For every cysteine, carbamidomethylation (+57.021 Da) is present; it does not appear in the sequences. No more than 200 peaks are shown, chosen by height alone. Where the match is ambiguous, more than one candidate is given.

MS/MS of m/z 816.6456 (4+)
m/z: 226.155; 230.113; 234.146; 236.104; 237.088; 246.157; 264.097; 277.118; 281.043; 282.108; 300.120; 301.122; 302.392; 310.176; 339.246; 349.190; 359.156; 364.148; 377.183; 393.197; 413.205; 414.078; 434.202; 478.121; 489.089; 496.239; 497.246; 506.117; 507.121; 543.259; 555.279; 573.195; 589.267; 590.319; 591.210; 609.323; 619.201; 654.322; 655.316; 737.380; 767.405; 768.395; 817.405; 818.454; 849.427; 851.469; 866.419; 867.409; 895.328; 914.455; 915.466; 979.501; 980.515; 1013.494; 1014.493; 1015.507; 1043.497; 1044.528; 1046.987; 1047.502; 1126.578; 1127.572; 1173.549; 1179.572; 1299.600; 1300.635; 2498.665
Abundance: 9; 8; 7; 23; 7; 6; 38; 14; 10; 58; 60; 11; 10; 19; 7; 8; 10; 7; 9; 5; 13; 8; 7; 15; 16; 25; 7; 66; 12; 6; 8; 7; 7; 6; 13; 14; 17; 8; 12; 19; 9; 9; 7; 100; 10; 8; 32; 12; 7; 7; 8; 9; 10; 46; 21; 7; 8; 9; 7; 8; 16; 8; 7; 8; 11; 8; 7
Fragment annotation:
m/z 234.146: y(2)
m/z 654.322: y(11) 2+
m/z 1046.987: y(17) 2+
m/z 1299.600: y(21) 2+
m/z 300.120: b(2)
m/z 413.205: b(3)
m/z 767.405: b(7)
m/z 1043.497: b(17) 2+
m/z 282.108: b(2)-H2O
m/z 301.122: b(2) 13C
First choice: [+42.0106]-EQLGPVTQEFWDNLEKETEGLRQEMSK
Est. probability: 0.40
Alternatives: another sequence or form [0.60]
Observed mass: 3262.553 Da

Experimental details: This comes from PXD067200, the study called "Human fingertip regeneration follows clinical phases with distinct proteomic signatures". Sampled organism(s): Homo sapiens. For digestion, trypsin was used. The mass spectrometer was Q Exactive HF.